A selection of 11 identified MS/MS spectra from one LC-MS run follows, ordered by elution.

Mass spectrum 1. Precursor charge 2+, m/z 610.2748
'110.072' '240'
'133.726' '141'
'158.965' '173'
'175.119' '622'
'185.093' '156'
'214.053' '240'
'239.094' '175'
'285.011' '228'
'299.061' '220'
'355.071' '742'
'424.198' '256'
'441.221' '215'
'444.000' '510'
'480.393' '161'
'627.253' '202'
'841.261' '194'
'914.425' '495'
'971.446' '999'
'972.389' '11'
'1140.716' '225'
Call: TM(ox)GSTGEVHER, 90%
Chemical formula: C47H78N16O20S
Peak labels:
immonium H: 110.072
y1: 175.119
b2-CH4SO: 185.093
y3-NH3: 424.198
y3: 441.221
y8: 914.425
y9: 971.446

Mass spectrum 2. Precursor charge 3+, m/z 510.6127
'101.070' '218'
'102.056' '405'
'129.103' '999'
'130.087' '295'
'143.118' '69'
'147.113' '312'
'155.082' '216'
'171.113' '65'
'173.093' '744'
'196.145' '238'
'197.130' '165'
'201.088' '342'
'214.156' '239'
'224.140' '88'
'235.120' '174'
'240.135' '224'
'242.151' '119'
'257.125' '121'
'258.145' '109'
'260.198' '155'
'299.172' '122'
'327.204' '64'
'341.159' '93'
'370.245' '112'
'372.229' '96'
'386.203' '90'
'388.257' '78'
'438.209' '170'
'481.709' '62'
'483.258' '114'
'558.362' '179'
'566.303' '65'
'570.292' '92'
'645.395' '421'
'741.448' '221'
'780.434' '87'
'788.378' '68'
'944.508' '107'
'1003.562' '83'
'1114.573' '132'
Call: AEEKKDSPSGIQIK, 99%
Chemical formula: C65H112N18O24
Peak labels:
immonium Q: 101.070
immonium E: 102.056
y1-H2O: 129.103
y1-NH3: 130.087
y1: 147.113
a2: 173.093
b2: 201.088
int SGI-H2O: 240.135
int SGI: 258.145
y2: 260.198
int GIQ: 299.172
y3-H2O: 370.245
int SGIQ: 386.203
y3: 388.257
int PSGIQ: 483.258
y5: 558.362
y6: 645.395
b7: 788.378
y9: 944.508

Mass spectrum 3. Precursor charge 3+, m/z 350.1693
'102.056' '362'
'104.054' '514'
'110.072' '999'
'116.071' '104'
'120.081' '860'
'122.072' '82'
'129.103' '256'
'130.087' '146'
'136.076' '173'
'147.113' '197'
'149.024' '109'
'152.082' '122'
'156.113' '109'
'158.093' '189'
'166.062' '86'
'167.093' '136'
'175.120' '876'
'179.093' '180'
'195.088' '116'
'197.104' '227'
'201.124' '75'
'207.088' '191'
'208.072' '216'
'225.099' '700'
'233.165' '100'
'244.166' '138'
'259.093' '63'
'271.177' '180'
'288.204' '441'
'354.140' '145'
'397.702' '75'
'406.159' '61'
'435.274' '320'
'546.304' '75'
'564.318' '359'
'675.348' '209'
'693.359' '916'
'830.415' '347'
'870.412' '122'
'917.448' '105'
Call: MSHEEFLR, 99%
Chemical formula: C45H69N13O14S
Peak labels:
immonium E: 102.056
immonium M: 104.054
immonium H: 110.072
immonium F: 120.081
y1-NH3: 158.093
y1: 175.120
int SH-CO: 197.104
int SH-H2O: 207.088
int SH: 225.099
int EE: 259.093
y2-NH3: 271.177
y2: 288.204
int SHE: 354.140
int EEF: 406.159
y3: 435.274
y4-H2O: 546.304
y4: 564.318
y5-H2O: 675.348
y5: 693.359
y6: 830.415
y7: 917.448

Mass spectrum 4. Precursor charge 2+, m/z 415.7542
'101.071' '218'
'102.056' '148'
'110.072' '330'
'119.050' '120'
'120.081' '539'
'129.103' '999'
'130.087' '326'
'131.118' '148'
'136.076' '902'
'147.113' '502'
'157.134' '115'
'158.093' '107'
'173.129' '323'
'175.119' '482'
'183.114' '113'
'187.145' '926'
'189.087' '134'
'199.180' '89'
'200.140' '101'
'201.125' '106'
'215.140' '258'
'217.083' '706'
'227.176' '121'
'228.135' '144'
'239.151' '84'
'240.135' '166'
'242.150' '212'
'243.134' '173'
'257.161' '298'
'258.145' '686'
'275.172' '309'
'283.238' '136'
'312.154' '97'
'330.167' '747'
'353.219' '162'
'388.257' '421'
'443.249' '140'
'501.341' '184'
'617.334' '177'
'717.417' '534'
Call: ISEILQK, 99%
Chemical formula: C37H67N9O12
Peak labels:
immonium Q: 101.071
immonium E: 102.056
y1-H2O: 129.103
y1-NH3: 130.087
y1: 147.113
a2: 173.129
b2-H2O: 183.114
b2: 201.125
y2-H2O: 257.161
y2-NH3: 258.145
y2: 275.172
b3-H2O: 312.154
b3: 330.167
y3: 388.257
b4: 443.249
y4: 501.341
y6: 717.417

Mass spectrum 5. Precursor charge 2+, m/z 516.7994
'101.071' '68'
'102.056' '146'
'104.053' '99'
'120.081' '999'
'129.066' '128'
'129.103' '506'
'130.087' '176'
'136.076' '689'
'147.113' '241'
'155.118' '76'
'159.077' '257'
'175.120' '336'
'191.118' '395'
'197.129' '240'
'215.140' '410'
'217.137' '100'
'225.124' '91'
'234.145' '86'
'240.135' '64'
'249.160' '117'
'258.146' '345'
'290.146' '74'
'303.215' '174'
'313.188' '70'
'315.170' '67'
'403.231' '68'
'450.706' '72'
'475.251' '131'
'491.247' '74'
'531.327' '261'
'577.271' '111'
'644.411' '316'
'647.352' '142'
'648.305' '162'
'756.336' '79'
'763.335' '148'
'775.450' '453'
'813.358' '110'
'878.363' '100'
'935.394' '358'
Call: TGVMLIDRK, 99%
Chemical formula: C44H81N13O13S
Peak labels:
immonium M: 104.053
y1-H2O: 129.103
y1-NH3: 130.087
y1: 147.113
b2: 159.077
b3-H2O: 240.135
b3: 258.146
y2: 303.215
y4: 531.327
y5: 644.411
y6: 775.450
Probable second peptide in the scan: VGDDATWDR [z=2] - y1 175.120, y2 290.146, y4 577.271, y6 763.335, y7 878.363, y8 935.394

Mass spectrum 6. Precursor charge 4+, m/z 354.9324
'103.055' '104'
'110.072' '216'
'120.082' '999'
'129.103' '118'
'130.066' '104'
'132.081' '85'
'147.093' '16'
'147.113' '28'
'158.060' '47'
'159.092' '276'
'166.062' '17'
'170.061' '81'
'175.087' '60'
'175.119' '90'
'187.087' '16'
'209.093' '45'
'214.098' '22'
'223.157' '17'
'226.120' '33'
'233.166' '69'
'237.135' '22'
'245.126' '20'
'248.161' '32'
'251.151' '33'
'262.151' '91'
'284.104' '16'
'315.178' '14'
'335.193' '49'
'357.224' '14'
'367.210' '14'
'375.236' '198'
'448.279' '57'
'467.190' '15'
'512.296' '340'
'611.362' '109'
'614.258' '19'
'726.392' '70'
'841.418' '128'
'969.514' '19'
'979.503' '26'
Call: FWNKDDVHLSR, 99%
Chemical formula: C64H93N19O18
Peak labels:
immonium H: 110.072
immonium F: 120.082
immonium W: 159.092
y1: 175.119
int HL-CO: 223.157
int VH: 237.135
y2-NH3: 245.126
int HL: 251.151
y2: 262.151
y3-H2O: 357.224
y3: 375.236
int DDVH: 467.190
y4: 512.296
y5: 611.362
y6: 726.392
y7: 841.418
y8: 969.514

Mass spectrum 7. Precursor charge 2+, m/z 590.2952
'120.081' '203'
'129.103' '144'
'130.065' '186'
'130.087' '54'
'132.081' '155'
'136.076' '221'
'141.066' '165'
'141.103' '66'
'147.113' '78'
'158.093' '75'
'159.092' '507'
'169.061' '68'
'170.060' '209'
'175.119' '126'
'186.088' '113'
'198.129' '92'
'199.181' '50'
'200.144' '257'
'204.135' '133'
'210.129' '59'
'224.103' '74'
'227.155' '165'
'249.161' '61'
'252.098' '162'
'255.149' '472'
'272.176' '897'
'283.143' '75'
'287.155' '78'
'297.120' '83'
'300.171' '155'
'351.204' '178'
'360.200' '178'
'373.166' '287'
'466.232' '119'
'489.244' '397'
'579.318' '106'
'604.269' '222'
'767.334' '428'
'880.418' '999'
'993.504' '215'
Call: WILYDEQGR, 99%
Chemical formula: C54H78N14O16
Peak labels:
immonium Y: 136.076
y1-NH3: 158.093
immonium W: 159.092
y1: 175.119
int QG: 186.088
a2: 272.176
b2: 300.171
y3: 360.200
y4: 489.244
y5: 604.269
y6: 767.334
y7: 880.418
y8: 993.504

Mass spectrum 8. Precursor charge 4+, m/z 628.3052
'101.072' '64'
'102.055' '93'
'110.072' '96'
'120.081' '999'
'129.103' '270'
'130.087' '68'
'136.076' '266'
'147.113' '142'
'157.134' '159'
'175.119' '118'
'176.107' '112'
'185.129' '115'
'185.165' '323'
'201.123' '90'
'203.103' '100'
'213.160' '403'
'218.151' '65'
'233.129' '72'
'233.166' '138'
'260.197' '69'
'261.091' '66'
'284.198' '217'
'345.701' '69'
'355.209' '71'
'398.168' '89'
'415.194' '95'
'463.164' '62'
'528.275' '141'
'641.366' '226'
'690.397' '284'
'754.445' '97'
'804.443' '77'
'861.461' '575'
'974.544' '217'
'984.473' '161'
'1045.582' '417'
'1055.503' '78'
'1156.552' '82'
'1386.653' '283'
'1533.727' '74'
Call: EGFM(ox)QIAAIFTETADQEKEHAK, 90%
Chemical formula: C109H168N28O38S
Peak labels:
immonium Q: 101.072
a1: 102.055
immonium H: 110.072
immonium F: 120.081
y1-H2O: 129.103
y1-NH3: 130.087
y1: 147.113
y2-NH3: 201.123
y2: 218.151
y3: 355.209
b4-H2O: 463.164
y8: 984.473
y9: 1055.503
y10: 1156.552
y12: 1386.653
y13: 1533.727

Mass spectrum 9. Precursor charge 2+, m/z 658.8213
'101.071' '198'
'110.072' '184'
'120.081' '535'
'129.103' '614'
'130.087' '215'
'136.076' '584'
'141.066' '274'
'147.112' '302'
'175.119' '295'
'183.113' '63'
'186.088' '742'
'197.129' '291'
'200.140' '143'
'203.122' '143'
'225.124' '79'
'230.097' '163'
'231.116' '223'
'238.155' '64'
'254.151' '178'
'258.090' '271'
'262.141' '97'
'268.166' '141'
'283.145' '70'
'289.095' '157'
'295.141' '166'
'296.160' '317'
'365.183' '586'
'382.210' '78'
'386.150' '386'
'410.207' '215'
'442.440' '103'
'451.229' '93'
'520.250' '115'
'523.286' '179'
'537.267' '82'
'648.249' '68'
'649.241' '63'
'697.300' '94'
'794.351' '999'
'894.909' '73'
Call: (pyro)-QLANLPC(cam)QFDK, 99%
Chemical formula: C58H89N15O18S
Peak labels:
immonium Q: 101.071
immonium F: 120.081
y1-H2O: 129.103
y1-NH3: 130.087
y1: 147.112
a2: 197.129
b2: 225.124
y2: 262.141
a3: 268.166
b3: 296.160
a4: 382.210
int PC(cam)Q: 386.150
b4: 410.207
y4-NH3: 520.250
b5: 523.286
y4: 537.267
int PC(cam)QFD: 648.249
y5: 697.300
y6: 794.351

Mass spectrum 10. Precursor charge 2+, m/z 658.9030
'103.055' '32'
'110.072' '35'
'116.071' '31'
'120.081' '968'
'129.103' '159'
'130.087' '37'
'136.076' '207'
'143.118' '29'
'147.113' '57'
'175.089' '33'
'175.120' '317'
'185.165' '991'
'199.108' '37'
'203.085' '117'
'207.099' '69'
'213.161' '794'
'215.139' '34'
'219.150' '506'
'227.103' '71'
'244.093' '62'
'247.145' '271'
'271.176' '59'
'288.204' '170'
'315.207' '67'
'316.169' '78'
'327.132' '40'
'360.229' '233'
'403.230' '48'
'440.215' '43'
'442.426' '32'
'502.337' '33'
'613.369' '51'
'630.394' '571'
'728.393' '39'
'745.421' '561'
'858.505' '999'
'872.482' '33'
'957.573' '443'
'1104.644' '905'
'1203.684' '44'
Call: IVFVIDQTLLR, 99%
Chemical formula: C62H105N15O16
Peak labels:
immonium F: 120.081
y1: 175.120
a2: 185.165
b2: 213.161
int TL: 215.139
int VF-CO: 219.150
int DQ: 244.093
int VF: 247.145
y2-NH3: 271.176
y2: 288.204
b3: 360.229
y4: 502.337
y5-NH3: 613.369
y5: 630.394
y6-NH3: 728.393
y6: 745.421
y7: 858.505
y8: 957.573
y9: 1104.644

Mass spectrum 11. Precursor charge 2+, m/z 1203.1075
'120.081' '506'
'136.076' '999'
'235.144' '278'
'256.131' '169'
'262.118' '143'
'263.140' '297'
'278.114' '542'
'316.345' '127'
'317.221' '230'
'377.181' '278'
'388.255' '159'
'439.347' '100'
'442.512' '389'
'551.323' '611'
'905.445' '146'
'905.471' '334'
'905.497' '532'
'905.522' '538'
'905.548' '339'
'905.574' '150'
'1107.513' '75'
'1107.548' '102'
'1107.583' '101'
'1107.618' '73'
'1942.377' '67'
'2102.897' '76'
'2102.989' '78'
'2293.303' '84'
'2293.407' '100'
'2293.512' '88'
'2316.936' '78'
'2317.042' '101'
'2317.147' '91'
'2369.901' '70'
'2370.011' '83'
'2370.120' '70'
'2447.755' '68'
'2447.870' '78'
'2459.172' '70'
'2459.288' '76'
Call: VYNFAGLYEQISDPSAVYAGIK, 90%
Chemical formula: C112H165N25O34
Peak labels:
immonium F: 120.081
immonium Y: 136.076
a2: 235.144
int PSA: 256.131
int NF: 262.118
b2: 263.140
int YN: 278.114
y3: 317.221
b3: 377.181
y4: 388.255
y5: 551.323
y9: 905.497
y11: 1107.583

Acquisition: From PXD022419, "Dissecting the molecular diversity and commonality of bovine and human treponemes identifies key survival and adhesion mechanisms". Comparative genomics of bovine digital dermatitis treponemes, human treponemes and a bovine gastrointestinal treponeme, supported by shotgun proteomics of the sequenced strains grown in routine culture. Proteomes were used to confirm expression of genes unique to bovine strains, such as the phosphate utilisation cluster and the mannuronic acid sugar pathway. Sample conditions: material: cell pellet. The proteins had been digested by trypsin. What were the spectra measured on? Q Exactive.